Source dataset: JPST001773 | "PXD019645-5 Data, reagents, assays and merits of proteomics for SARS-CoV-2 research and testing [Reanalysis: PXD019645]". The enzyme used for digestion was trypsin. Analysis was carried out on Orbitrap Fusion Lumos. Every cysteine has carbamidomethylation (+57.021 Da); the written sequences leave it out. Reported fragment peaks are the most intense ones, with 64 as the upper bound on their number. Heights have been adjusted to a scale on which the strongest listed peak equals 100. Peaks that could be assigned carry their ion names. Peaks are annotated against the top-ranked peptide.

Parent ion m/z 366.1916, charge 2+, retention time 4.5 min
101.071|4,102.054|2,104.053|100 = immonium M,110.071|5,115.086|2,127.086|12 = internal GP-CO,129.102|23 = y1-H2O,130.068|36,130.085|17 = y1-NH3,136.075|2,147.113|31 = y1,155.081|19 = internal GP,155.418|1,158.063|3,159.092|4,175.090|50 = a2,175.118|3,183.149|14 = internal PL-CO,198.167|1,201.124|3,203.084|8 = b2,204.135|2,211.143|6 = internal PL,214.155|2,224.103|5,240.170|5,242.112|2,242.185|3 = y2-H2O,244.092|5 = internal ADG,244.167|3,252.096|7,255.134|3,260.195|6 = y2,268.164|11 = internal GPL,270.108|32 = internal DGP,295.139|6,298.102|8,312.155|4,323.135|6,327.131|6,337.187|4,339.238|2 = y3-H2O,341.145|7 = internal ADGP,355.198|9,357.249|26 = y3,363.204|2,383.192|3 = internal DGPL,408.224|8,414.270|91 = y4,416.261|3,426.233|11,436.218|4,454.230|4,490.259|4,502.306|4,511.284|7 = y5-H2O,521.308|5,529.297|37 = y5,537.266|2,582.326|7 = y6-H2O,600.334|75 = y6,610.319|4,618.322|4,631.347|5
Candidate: MADGPLK
Confidence: very strong
PTMs: none
Monoisotopic mass: 730.3684 Da
Matched intensity: 74%
Bonds covered: 6 of 6
Neutral mass: 730.369 Da
Order taken from the database: none